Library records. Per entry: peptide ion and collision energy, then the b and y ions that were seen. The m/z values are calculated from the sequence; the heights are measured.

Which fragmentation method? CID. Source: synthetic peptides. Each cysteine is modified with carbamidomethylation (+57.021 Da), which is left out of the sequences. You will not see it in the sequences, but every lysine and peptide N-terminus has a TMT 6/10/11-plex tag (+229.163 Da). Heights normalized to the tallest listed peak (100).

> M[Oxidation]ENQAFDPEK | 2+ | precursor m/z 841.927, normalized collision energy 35
376.276/8 y1
377.206/2 b1
506.248/1 b2
602.371/100 y3
717.398/3 y4
748.350/1 b4
819.387/2 b5
864.466/1 y5
935.504/2 y6
966.455/3 b6
1063.562/1 y7
1081.482/62 b7
1177.605/2 y8
1178.535/1 b8
1306.648/1 y9
1307.578/3 b9

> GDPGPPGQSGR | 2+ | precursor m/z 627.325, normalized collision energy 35
287.192/4 b1
402.219/84 b2
556.293/4 b4
601.305/1 y6
653.346/1 b5
698.358/2 y7
852.432/100 y9
935.478/2 b8

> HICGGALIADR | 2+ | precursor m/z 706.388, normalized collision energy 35
290.146/3 y2
361.183/8 y3
367.229/72 b1
377.697/11 b5^2
413.216/29 b6^2
469.758/21 b7^2
474.267/7 y4
480.313/38 b2
523.277/1 y10^2
526.300/3 b8^2
561.818/2 b9^2
587.351/8 y5
619.332/6 b10^2
640.344/14 b3
658.388/8 y6
697.365/60 b4
715.410/6 y7
754.387/8 b5
772.431/30 y8
825.424/24 b6
932.462/100 y9
938.508/30 b7
1045.546/92 y10
1051.592/25 b8
1122.629/9 b9
1237.656/93 b10

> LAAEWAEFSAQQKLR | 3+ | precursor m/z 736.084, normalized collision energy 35
288.203/4 y2
343.254/31 b1
387.263/9 y4^2
414.291/22 b2
451.293/4 y5^2
485.328/18 b3
486.811/16 y6^2
530.327/16 y7^2
603.861/100 y8^2
614.371/64 b4
645.461/13 y3
668.383/13 y9^2
703.901/58 y10^2
773.519/13 y4
796.941/60 y11^2
800.450/31 b5
861.462/24 y12^2
871.488/29 b6
896.981/44 y13^2
901.578/13 y5
932.499/96 y14^2
960.025/36 b13^2
972.615/13 y6
1000.530/56 b7
1016.567/62 b14^2
1059.647/18 y7
1147.599/9 b8
1206.716/11 y8
1234.631/4 b9
1305.668/2 b10
1335.758/7 y9
1406.795/7 y10

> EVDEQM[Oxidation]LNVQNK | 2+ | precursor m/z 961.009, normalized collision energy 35
359.213/17 b1
376.276/17 y1
490.319/17 y2
573.308/100 b3
618.377/33 y3
702.351/17 b4
717.446/17 y4
830.409/17 b5
831.489/50 y5
944.573/33 y6
1091.608/17 y7

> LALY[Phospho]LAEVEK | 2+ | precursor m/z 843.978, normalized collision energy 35
343.254/13 b1
376.276/12 y1
414.291/14 b2
505.318/11 y2
527.375/9 b3
604.387/14 y3
733.429/8 y4
770.405/9 b4
804.466/100 y5
883.489/8 b5
917.551/10 y6
954.526/7 b6
1083.569/14 b7
1160.580/8 y7
1182.637/9 b8
1273.664/13 y8
1311.680/9 b9
1344.701/16 y9

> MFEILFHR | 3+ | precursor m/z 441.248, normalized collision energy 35
156.593/2 y2^2
175.119/6 y1
230.127/10 y3^2
286.669/28 y4^2
312.178/24 y2
343.211/26 y5^2
361.211/5 b1
459.246/100 y3
508.279/11 b2
572.330/50 y4
574.312/9 b7^2
637.322/61 b3
685.414/6 y5
750.406/53 b4
863.490/8 b5
1010.558/1 b6

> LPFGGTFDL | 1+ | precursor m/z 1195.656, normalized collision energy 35
343.254/4 b1
587.375/7 b3
609.288/2 y6
644.397/5 b4
701.418/5 b5
756.356/2 y7
802.466/11 b6
853.409/77 y8
949.534/13 b7
1064.561/100 b8

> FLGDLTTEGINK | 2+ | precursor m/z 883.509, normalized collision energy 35
376.276/11 y1
377.239/18 b1
490.323/29 b2
547.344/7 b3
603.403/5 y3
660.424/40 y4
662.371/100 b4
775.455/21 b5
789.467/12 y5
890.514/11 y6
977.551/7 b7
991.562/26 y7
1104.646/75 y8
1106.593/25 b8
1163.615/10 b9
1219.673/6 y9
1276.699/37 b10
1389.779/20 y11
1390.742/10 b11

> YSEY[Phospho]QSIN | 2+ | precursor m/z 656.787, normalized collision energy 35
246.145/11 y2
333.177/6 y3
393.234/4 b1
461.235/13 y4
480.266/9 b2
609.308/28 b3
704.265/6 y5
833.308/4 y6
852.338/17 b4
980.396/51 b5
1067.428/100 b6
1180.512/70 b7

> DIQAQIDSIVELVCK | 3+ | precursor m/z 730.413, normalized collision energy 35
374.733/3 y4^2
376.276/26 y1
488.789/3 y6^2
536.306/100 y2
586.340/3 b3
635.375/33 y3
657.377/46 b4
702.902/7 y10^2
748.459/11 y4
785.435/3 b5
877.501/8 y5
898.520/7 b6
976.570/7 y6
1013.547/2 b7
1100.578/2 b8
1213.663/7 b9

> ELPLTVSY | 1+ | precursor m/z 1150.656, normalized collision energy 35
359.213/39 b1
472.297/100 b2
569.350/13 b3
679.366/13 y6
682.434/39 b4
783.481/66 b5
792.450/7 y7
882.550/56 b6
969.582/26 b7

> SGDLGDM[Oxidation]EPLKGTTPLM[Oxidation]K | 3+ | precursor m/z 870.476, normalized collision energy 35
489.251/100 b3
733.448/40 y4
774.383/100 b6
780.483/80 y10^2
809.432/40 b11^2
918.522/40 y12^2
938.990/40 b14^2
992.565/40 y7
1050.461/40 b8
1061.089/60 y15^2

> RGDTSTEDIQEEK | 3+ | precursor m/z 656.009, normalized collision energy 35
279.664/7 b3^2
376.276/9 y1
488.749/8 b7^2
505.318/15 y2
546.262/100 b8^2
558.320/3 b3
602.804/17 b9^2
634.361/29 y3
666.833/14 b10^2
731.355/18 b11^2
746.399/1 b5
762.419/14 y4
795.876/9 b12^2
875.504/23 y5
976.490/2 b7
990.531/4 y6
1091.517/6 b8
1204.601/5 b9
1408.700/2 y10